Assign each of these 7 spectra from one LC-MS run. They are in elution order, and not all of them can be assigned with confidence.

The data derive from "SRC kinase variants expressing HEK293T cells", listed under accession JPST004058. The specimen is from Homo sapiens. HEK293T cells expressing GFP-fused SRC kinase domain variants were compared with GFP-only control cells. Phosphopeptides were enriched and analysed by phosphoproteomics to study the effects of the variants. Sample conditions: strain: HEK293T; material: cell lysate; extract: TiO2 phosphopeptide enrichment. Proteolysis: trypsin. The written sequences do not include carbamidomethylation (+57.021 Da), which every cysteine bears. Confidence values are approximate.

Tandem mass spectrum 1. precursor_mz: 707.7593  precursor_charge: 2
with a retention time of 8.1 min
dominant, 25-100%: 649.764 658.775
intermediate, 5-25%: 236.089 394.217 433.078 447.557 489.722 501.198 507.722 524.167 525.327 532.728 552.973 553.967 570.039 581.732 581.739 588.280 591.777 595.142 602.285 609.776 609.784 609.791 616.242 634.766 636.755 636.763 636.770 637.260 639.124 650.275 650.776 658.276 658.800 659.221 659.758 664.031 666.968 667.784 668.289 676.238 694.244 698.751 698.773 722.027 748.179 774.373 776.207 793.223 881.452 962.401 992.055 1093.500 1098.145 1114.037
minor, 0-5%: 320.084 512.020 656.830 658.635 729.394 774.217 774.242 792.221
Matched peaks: parent-H3PO4++ (658.775); parent-H2O++ (698.751); y9-H3PO4++ (532.728); b5-H3PO4 (524.167); y4 (525.327); b7-H3PO4 (792.221)
Call: HDSS(ph)DTS(ph)PPRR
Certainty: 45%
Lower-ranked matches: HDS(ph)SDTS(ph)PPRR, probability 25%; HDSSDT(ph)S(ph)PPRR, probability 10%; HDSS(ph)DT(ph)SPPRR, probability 5%
Neutral mass: 1413.504 Da

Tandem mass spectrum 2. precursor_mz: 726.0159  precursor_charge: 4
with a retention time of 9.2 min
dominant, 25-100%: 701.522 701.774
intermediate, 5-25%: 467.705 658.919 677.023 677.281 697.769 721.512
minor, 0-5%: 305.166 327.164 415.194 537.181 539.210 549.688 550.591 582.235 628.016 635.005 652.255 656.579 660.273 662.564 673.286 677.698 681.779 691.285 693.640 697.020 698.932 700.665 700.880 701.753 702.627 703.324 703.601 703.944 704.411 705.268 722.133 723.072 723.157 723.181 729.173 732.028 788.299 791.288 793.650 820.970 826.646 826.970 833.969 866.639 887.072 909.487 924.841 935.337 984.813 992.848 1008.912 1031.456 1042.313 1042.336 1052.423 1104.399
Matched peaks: none
Call: unidentified
Neutral mass: 2900.034 Da

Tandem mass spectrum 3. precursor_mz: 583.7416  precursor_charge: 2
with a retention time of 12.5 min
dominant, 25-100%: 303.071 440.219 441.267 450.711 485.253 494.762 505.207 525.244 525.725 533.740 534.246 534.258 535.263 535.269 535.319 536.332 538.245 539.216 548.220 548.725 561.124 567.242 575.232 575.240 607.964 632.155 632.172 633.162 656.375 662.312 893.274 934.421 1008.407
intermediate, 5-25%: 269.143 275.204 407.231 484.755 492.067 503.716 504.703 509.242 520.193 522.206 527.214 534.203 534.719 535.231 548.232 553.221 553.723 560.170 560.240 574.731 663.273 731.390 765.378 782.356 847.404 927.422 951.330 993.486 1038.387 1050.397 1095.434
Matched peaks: y4 (535.319); b5 (632.155); y8++ (548.220); y8-H2O++ (539.216); y7 (1008.407); parent-NH3++ (575.232); y7++ (504.703); y6 (765.378); y2 (275.204); parent-H2O++ (574.731); y8 (1095.434)
Call: ASY(ph)DDPYKK
Certainty: 99%
Modified residues: phosphorylation on Y3
Calculated mass: 1165.4693 Da
Neutral mass: 1165.469 Da
Order taken from the database: P6-Y7

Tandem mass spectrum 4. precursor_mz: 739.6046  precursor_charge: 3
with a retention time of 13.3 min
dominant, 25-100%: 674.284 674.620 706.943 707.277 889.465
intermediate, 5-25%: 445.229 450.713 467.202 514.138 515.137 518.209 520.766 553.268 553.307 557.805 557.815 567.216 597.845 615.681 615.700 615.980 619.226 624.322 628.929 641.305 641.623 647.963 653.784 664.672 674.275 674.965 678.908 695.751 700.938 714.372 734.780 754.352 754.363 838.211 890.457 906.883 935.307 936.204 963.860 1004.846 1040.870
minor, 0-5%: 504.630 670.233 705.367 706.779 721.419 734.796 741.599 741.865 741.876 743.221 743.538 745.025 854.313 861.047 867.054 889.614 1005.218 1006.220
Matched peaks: none
Call: unidentified
Neutral mass: 2215.792 Da

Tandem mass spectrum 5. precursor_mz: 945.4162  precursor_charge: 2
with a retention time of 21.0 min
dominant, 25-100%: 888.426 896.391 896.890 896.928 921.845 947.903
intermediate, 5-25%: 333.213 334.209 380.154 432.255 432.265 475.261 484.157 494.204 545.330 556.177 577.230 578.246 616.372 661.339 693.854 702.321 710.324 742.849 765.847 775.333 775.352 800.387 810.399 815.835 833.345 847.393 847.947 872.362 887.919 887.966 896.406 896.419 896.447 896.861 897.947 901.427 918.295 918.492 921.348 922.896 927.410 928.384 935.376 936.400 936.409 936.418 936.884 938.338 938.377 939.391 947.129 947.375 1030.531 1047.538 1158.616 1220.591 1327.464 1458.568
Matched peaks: parent-H3PO4++ (896.419); y10 (1047.538); y6 (616.372); b14 (1458.568); y4 (432.255); parent-H2O++ (936.409); y5 (545.330); b13-H2O (1327.464); y9 (918.492); parent-NH3++ (936.884)
Call: SSQTS(ph)GTNEQSSAIVSAR
Certainty: 25%
Lower-ranked matches: S(ph)SQTSGTNEQSSAIVSAR, probability 25%; SSQT(ph)SGTNEQSSAIVSAR, probability 15%; SSQTSGT(ph)NEQSSAIVSAR, probability 15%
Neutral mass: 1888.818 Da

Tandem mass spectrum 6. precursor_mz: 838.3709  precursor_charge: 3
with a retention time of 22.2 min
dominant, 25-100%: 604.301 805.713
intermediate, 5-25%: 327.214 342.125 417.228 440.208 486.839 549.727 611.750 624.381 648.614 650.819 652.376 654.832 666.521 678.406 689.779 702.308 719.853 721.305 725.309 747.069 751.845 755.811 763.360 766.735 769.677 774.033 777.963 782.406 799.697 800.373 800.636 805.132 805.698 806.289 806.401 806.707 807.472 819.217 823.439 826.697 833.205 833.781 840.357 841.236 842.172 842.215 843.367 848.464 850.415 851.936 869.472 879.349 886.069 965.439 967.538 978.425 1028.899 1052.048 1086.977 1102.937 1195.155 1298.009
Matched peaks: parent-H3PO4+++ (805.713); y5 (604.301); y10++ (611.750); PEVN internal (440.208); b13-H3PO4++ (654.832); b6 (652.376); y12-H3PO4++ (689.779); b3 (327.214); y8 (978.425); a6 (624.381); y7 (879.349); y6-NH3 (702.308)
Call: AVRPEVNTVASS(ph)DEVCDGDREK
Certainty: 60%
Lower-ranked matches: AVRPEVNTVAS(ph)SDEVCDGDREK, probability 25%; AVRPEVNT(ph)VASSDEVCDGDREK, probability 5%
Neutral mass: 2512.091 Da

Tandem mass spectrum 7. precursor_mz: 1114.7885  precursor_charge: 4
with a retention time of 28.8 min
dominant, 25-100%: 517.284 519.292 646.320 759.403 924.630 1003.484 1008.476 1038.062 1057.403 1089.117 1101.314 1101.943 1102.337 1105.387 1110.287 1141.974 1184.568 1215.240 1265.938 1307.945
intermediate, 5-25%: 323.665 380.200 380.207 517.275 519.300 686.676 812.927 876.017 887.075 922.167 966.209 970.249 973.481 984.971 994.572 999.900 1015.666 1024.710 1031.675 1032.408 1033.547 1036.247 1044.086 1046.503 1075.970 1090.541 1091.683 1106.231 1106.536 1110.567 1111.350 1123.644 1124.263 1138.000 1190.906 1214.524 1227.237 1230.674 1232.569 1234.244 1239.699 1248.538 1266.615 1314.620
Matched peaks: none
Call: no reliable match
Neutral mass: 4455.125 Da